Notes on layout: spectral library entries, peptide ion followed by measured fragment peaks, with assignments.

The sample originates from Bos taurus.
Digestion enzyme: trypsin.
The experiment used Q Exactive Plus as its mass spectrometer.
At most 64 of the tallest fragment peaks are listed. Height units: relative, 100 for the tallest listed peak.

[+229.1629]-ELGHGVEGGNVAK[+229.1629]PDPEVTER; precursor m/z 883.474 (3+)
110.071	11	Imm-H
112.087	3	Imm-R-NH3
138.054	5	?
158.092	3	y1-NH3+
175.118	24	y1+
188.160	2	?
195.088	3	int GH
204.087	2	?
227.102	6	int PE
230.170	41	whole tag
248.181	4	?
326.171	2	int PEV
331.217	9	a1+
333.692	7	b4++
359.212	19	b1+
362.202	8	b5++
376.276	3	?
405.209	2	y3+
429.300	3	int AK[+229.1629]
439.183	2	int PDPE
444.299	3	a2+
472.297	8	b2+
504.276	9	y4+
529.317	10	b3+
533.274	2	b9++
538.251	2	int PDPEV
576.304	3	?
590.302	6	b10++
638.381	4	a4+
641.384	4	int AK[+229.1629]PD
666.381	11	b4+
685.878	2	y10++
686.367	2	?
712.359	3	y6-H2O+
713.341	5	y6-NH3+
723.396	7	b5+
730.372	100	y6+
822.477	3	b6+
839.984	6	?
845.465	3	b13-NH3++
849.444	5	y14++
853.475	3	?
853.985	16	b13++
877.460	5	p-H2O+++
933.247	2	?
942.456	14	y8+
951.016	5	b15-H2O++
951.513	8	b7+
959.511	4	?
960.021	27	b15++
968.538	3	?
992.020	3	y17++
1060.555	3	y18++
1089.061	3	y19++
1145.593	3	y20++
1179.588	3	b10+
1238.134	3	?
1246.134	6	?
1247.166	9	?
1248.150	3	?
1253.647	3	?
1279.639	2	?
1366.712	3	?
1762.930	2	?
P(correct): 99%

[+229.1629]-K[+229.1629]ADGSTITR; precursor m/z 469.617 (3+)
100.051	7	?
110.072	40	?
112.087	16	Imm-R-NH3
115.086	12	?
116.071	16	?
132.069	6	?
136.076	7	?
144.077	7	?
156.122	5	?
158.092	27	y1-NH3+
173.149	9	?
175.118	100	y1+
186.153	8	?
188.159	9	?
228.098	7	?
230.170	79	whole tag
248.181	28	?
259.139	25	y2-NH3+
276.166	12	y2+
280.219	28	?
288.145	6	?
294.218	10	b1++
315.740	10	?
338.743	7	?
351.257	8	?
376.275	17	?
387.248	63	b3++
415.759	11	b4++
437.266	8	?
437.774	25	?
445.279	20	?
448.592	10	?
454.940	8	?
455.272	10	?
459.275	25	b5++
463.613	12	p-H2O+++
487.789	17	?
488.299	11	?
495.802	31	?
500.794	16	b6-H2O++
501.287	7	b6-NH3++
509.799	62	b6++
552.342	17	?
557.333	7	b7-H2O++
566.342	7	b7++
566.846	8	b7++ isotope
577.325	6	y5+
589.341	10	?
604.345	6	?
615.365	7	?
616.350	19	?
616.860	13	b8++
619.369	6	?
624.859	44	?
625.357	63	?
634.350	58	y6+
719.415	7	?
749.371	6	y7+
820.412	14	y8+
1090.584	12	?
1092.578	12	?
1094.572	8	?
1096.614	9	?
1098.611	8	?
P(correct): 99%

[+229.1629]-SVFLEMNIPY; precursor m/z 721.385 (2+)
101.071	10	?
102.055	7	Imm-E
104.053	15	Imm-M
110.071	13	?
119.049	13	?
120.081	34	Imm-F
133.043	28	?
133.086	11	?
136.075	100	Imm-Y
157.096	7	?
159.091	23	?
167.081	9	?
171.114	5	?
183.148	6	?
187.143	5	?
188.160	6	?
201.122	5	?
211.143	7	?
230.170	45	whole tag
246.089	8	?
248.179	11	?
252.963	5	?
279.133	54	y2+
280.163	5	?
309.212	11	?
315.259	6	?
317.201	5	b1+
329.237	10	?
335.209	11	?
343.254	6	?
344.258	7	?
376.213	6	?
376.273	22	?
377.223	6	?
380.714	6	?
391.750	5	?
416.268	14	b2+
473.327	17	?
489.358	7	?
543.374	12	?
563.336	26	b3+
573.341	16	?
600.386	18	?
623.348	9	?
669.409	25	?
672.415	11	?
676.420	16	b4+
702.430	7	?
732.431	11	?
738.370	9	?
760.421	59	?
777.467	7	a5+
805.460	35	b5+
839.303	6	?
858.488	6	?
873.510	42	?
915.504	16	?
936.499	13	b6+
1050.531	20	b7+
1110.609	7	?
1128.621	8	?
1133.588	7	?
1155.803	7	?
1175.511	6	?
P(correct): 99%

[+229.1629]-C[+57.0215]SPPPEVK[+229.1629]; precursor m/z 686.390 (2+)
110.071	29	?
120.081	12	?
157.097	7	?
167.118	6	?
169.097	9	?
173.092	7	?
173.150	9	?
175.119	8	?
175.156	8	?
176.159	13	?
186.153	7	?
188.159	9	?
195.113	8	?
199.071	6	?
217.082	8	?
230.170	100	whole tag
240.135	7	?
248.179	9	?
253.093	10	?
257.653	11	?
266.149	9	?
270.109	5	?
292.182	6	?
306.178	45	?
325.198	9	?
337.188	9	?
339.233	11	?
340.707	12	?
354.707	6	?
359.027	10	?
361.025	11	?
362.205	23	a1+
367.228	47	?
376.227	5	?
376.273	28	y1+
390.206	28	b1+
390.722	10	?
399.748	10	y5++
425.742	16	?
448.278	7	y6++
449.237	20	a2+
461.263	6	?
463.292	65	?
475.344	17	y2+
477.232	37	b2+
486.301	11	?
512.287	6	?
514.297	75	?
589.335	8	?
601.385	22	?
624.851	18	?
701.438	23	y4+
717.889	6	?
753.408	7	?
768.451	11	?
770.462	7	?
779.439	8	?
798.491	32	y5+
850.483	5	?
895.540	31	y6+
925.579	18	?
982.584	8	y7+
1213.640	8	?
1214.637	11	?
P(correct): 99%

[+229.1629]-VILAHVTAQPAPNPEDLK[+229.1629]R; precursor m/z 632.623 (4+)
101.071	9	Imm-Q
110.071	100	Imm-H
120.081	16	?
136.076	15	?
141.102	4	int PA-CO
145.097	3	int TA-CO
169.097	4	int PA
173.092	3	int TA
175.119	10	y1+
176.160	3	?
200.102	4	int AQ
201.124	3	int VT
212.102	7	int PN
221.129	3	?
230.170	34	whole tag
240.659	4	?
248.181	9	?
301.152	3	int TAQ
301.244	3	a1+
304.689	4	?
323.233	5	y3++
329.238	7	b1+
339.202	3	?
343.254	5	?
368.257	7	?
376.275	14	?
376.713	5	?
382.254	26	b5++
390.713	13	?
417.246	3	?
426.249	7	?
431.789	7	b6++
440.249	7	?
442.321	9	b2+
473.308	11	b7-H2O++
480.313	7	?
482.313	7	b7++
490.316	14	?
493.794	4	y6++
508.829	2	b8-H2O++
509.332	3	b8-H2O++ isotope
517.835	3	b8++
551.354	3	?
555.406	19	b3+
581.860	3	b9++
599.342	26	y8++
605.345	12	?
615.366	3	?
626.443	49	b4+
634.861	5	y9++
645.457	4	y3+
683.387	24	y10++
723.395	4	?
738.905	7	y11-NH3++
752.414	7	?
763.508	6	b5+
780.419	6	?
795.361	3	?
833.460	5	y13++
853.468	4	?
879.486	4	?
986.576	5	y6+
1197.681	6	y8+
1365.773	5	y10+
P(correct): 99%

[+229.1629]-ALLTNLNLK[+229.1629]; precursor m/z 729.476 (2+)
102.055	7	?
110.071	25	?
120.081	14	?
133.043	9	?
136.075	44	?
155.081	5	?
159.092	8	?
169.133	30	?
173.128	5	?
173.149	5	?
183.113	5	?
188.159	5	?
197.128	9	?
199.108	8	?
201.123	9	?
203.102	5	?
227.101	13	?
230.170	100	whole tag
237.122	5	?
240.133	5	?
248.180	25	?
270.108	9	?
273.212	11	a1+
280.165	36	?
294.180	7	?
298.176	9	?
301.208	21	b1+
315.259	8	?
342.130	8	?
343.253	16	?
354.147	18	?
376.275	54	y1+
387.713	14	?
414.290	22	b2+
433.297	37	?
442.324	14	?
473.331	18	?
475.344	6	?
489.360	8	y2+
527.376	12	b3+
541.388	6	?
542.308	6	?
543.335	16	?
548.322	18	?
570.379	8	y8-H2O++
592.312	6	?
603.398	7	y3+
610.410	7	b4-H2O+
627.400	6	?
628.422	19	b4+
635.369	8	?
655.395	16	?
657.413	6	?
677.361	8	?
691.378	7	?
711.461	5	?
720.460	6	p-H2O++
742.462	7	b5+
774.418	44	?
792.427	6	?
813.466	6	?
925.509	5	?
962.521	6	?
1299.798	6	?
P(correct): 99%